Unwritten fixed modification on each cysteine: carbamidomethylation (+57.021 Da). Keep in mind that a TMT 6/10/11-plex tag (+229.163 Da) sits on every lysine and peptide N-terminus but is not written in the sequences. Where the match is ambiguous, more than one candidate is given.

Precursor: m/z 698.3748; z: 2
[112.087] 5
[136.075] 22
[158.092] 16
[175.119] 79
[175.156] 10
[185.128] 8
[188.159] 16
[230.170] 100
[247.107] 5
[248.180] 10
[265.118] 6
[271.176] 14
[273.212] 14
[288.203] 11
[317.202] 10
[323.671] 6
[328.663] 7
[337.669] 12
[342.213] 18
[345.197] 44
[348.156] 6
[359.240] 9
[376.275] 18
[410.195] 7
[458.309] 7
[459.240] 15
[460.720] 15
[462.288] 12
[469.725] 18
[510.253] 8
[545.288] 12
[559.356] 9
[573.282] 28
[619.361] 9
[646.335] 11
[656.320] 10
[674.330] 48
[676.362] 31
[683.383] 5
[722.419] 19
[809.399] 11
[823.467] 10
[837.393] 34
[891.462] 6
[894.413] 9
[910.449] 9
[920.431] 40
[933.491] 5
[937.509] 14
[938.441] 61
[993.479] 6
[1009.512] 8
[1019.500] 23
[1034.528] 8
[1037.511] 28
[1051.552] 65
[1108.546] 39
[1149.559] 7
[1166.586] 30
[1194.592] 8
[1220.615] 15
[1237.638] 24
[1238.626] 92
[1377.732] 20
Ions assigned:
175.12 → y1 +R
288.20 → y2 +L
359.24 → y3 +A
458.31 → y4 +V
559.36 → y5 +T
722.42 → y6 +Y
823.47 → y7 +T
937.51 → y8 +N
1051.55 → y9 +N
345.20 → b1 +D
459.24 → b2 +N
573.28 → b3 +N
674.33 → b4 +T
837.39 → b5 +Y
938.44 → b6 +T
1037.51 → b7 +V
1108.55 → b8 +A
158.09 → y1-NH3
271.18 → y2-NH3
342.21 → y3-NH3
1034.53 → y9-NH3
656.32 → b4-H2O
920.43 → b6-H2O
1019.50 → b7-H2O
317.20 → a1
545.29 → a3
646.34 → a4
809.40 → a5
910.45 → a6
1009.51 → a7
185.13 → int(AL)
247.11 → int(TY-H2O)
265.12 → int(TY)
112.09 → R-NH3 immonium
136.08 → Y immonium
230.17 → whole tag
Interpretation: DNNTYTVALR (99%)
Elemental formula: C57[13C]4H99N16[15N]O20; Calculated mass: 1394.7357 Da; Intensity explained: 67%; Backbone bonds with an ion: 9 of 9; From protein: Acetyl-coenzyme A thioesterase (Acot12, Q9DBK0); Organism: Mus musculus

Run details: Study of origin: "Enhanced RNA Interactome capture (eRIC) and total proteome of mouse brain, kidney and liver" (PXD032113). The sample derives from Mus musculus. Ex vivo enhanced RNA interactome capture (eRIC) was used to define the RNA-bound proteomes of mouse brain, kidney and liver, comparing UV-crosslinked organ cryosections with non-crosslinked controls and with the total proteome input. Experimental condition: strain: C57BL/6J; genotype: wild type. The protease here was trypsin. Note that the instrument was Orbitrap Fusion Lumos.